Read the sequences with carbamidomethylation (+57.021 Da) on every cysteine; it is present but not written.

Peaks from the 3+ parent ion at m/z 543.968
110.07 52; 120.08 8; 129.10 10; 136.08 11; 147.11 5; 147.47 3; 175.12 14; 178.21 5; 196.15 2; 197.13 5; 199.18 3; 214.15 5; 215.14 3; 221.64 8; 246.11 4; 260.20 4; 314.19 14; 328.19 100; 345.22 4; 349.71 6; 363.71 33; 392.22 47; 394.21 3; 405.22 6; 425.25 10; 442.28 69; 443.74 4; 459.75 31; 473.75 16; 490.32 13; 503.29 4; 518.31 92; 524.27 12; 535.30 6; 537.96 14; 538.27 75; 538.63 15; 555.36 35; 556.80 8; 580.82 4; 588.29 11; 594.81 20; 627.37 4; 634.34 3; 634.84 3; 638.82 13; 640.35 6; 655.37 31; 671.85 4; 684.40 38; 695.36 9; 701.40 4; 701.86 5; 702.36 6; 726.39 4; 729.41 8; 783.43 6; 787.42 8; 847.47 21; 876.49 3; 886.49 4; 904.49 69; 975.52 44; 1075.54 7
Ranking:
* RTFLHAGYELPGIR (prob. 99%)
Chemical formula: C75H116N22O19 | Monoisotopic mass: 1628.8787 Da | Backbone bonds with an ion: 11 of 13 | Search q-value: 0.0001 | Order not fixed by the main ion series: R1-F3
Peaks accounted for: 110.07 = Imm-H, 120.08 = Imm-F, 136.08 = Imm-Y, 175.12 = y1, 221.64 = y4(2+), 328.19 = b5(2+), 345.22 = y3, 363.71 = b6(2+), 392.22 = b7(2+), 405.22 = b3, 425.25 = y4-NH3, 442.28 = y4, 443.74 = y8-H2O(2+), 473.75 = b8(2+), 490.32 = a4, 518.31 = b4, 537.96 = precursor-H2O(3+), 538.27 = b9(2+), 555.36 = y5, 556.80 = y10(2+), 594.81 = b10(2+), 627.37 = a5, 634.34 = b11-H2O(2+), 634.84 = b11-H2O(2+)+i, 655.37 = b5, 671.85 = b12(2+), 684.40 = y6, 783.43 = b7, 847.47 = y7, 904.49 = y8, 975.52 = y9, 1075.54 = b9

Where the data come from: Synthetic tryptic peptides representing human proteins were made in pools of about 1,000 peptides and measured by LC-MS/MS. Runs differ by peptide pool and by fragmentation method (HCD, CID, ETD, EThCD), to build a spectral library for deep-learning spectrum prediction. Recorded for this sample: run type: standard; material: synthetic tryptic peptide pool. Instrument = Orbitrap Fusion ETD; fragmentation = HCD. Source: synthetic peptides.